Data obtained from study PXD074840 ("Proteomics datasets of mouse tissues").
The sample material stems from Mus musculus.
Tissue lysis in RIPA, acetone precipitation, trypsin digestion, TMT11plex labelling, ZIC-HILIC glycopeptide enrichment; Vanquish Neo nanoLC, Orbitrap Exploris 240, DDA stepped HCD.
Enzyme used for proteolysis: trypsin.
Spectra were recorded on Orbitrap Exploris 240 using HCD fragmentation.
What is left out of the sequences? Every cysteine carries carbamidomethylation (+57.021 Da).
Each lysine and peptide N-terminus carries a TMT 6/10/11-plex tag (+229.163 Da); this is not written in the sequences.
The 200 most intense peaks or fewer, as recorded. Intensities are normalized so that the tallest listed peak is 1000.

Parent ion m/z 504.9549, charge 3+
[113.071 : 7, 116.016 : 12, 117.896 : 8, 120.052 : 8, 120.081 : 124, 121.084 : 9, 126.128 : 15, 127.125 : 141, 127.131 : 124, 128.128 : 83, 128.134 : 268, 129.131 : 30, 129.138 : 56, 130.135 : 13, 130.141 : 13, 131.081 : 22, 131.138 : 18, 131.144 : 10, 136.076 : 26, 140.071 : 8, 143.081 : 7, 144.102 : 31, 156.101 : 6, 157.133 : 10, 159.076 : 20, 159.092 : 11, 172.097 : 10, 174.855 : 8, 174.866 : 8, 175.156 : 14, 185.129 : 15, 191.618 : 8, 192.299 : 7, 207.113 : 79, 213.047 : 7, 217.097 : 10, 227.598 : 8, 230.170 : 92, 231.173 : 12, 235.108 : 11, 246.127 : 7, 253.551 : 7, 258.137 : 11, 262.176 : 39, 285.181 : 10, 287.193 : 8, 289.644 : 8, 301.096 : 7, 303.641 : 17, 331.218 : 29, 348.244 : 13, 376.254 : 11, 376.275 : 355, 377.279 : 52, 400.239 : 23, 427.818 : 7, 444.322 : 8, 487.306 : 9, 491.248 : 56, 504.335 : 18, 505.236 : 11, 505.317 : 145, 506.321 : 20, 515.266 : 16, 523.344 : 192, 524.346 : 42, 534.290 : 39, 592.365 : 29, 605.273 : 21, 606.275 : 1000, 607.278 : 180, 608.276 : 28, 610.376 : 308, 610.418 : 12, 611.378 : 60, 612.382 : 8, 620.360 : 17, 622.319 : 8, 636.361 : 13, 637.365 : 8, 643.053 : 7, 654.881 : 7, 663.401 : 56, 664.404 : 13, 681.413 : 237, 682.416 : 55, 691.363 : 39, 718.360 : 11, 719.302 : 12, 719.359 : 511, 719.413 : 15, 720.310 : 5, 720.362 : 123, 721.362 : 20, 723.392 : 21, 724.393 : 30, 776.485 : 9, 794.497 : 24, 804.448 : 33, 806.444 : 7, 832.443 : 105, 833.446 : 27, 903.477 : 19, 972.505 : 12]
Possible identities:
#1 TCDLLASFK: 99%
Molecular formula: C62[13C]8H115N13[15N]2O19S
Error: +0.3 ppm
Explained intensity: 86%
Bond coverage: 8 of 8
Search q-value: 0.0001
Order not fixed by the main ion series: none
Fragment assignments:
Imm-F: 120.081
Imm-F isotope: 121.084
reporter ion: 126.128
reporter ion: 127.125
reporter ion: 127.131
reporter ion: 128.128
reporter ion: 128.134
reporter ion: 129.131
reporter ion: 129.138
reporter ion: 130.135
reporter ion: 130.141
internal-AS-CO: 131.081
reporter ion: 131.138
reporter ion: 131.144
internal-LA-CO: 157.133
internal-AS: 159.076
internal-LA: 185.129
internal-SF-CO: 207.113
internal-SF-H2O: 217.097
cleaved tag: 230.170
cleaved tag isotope: 231.173
internal-SF: 235.108
y2 2+: 262.176
b1: 331.218
y1: 376.275
y1 isotope: 377.279
b2: 491.248
y2: 523.344
y2 isotope: 524.346
y3-H2O: 592.365
b3: 606.275
b3 isotope: 607.278
b3 2nd isotope: 608.276
y3: 610.376
y3 isotope: 611.378
y3 2nd isotope: 612.382
y4-H2O: 663.401
y4-H2O isotope: 664.404
y4: 681.413
y4 isotope: 682.416
a4: 691.363
b4: 719.359
b4 isotope: 720.362
b4 2nd isotope: 721.362
y5-H2O: 776.485
y5: 794.497
a5: 804.448
b5: 832.443
b5 isotope: 833.446
b6: 903.477
b7-H2O: 972.505